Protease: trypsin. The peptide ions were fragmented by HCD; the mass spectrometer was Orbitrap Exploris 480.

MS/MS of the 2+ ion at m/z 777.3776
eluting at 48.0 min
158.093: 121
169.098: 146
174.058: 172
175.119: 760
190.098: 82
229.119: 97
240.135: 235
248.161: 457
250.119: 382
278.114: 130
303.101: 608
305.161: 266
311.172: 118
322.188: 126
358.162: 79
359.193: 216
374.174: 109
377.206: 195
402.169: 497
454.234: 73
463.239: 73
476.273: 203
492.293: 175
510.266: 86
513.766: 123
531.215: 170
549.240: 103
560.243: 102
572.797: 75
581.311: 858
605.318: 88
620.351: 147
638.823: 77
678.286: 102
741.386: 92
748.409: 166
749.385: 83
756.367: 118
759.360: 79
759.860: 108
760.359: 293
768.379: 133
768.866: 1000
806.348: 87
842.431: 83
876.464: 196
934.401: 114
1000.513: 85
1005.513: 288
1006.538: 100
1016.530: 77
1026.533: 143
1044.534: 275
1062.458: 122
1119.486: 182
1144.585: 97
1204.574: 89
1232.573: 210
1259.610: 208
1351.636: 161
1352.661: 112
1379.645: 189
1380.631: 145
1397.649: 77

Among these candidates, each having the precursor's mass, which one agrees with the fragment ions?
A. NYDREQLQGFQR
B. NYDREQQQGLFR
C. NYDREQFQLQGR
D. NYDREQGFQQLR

B
Matched b and y ion counts: 11 for A, 19 for B, 11 for C and 11 for D.

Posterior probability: 99%
Annotation:
y1-NH3	158.093
y1	175.119
a2	250.119
b2	278.114
y2-NH3	305.161
y2	322.188
y4	492.293
b4	549.240
b9²⁺	560.243
y9-NH3²⁺	572.797
y9²⁺	581.311
y5	620.351
y10²⁺	638.823
b5	678.286
y6	748.409
parent-H2O²⁺	768.379
parent-NH3²⁺	768.866
b6	806.348
y7	876.464
b7	934.401
y8	1005.513
b8	1062.458
b9	1119.486
y9-NH3	1144.585
a10	1204.574
b10	1232.573
y10-NH3	1259.610
a11	1351.636
b11	1379.645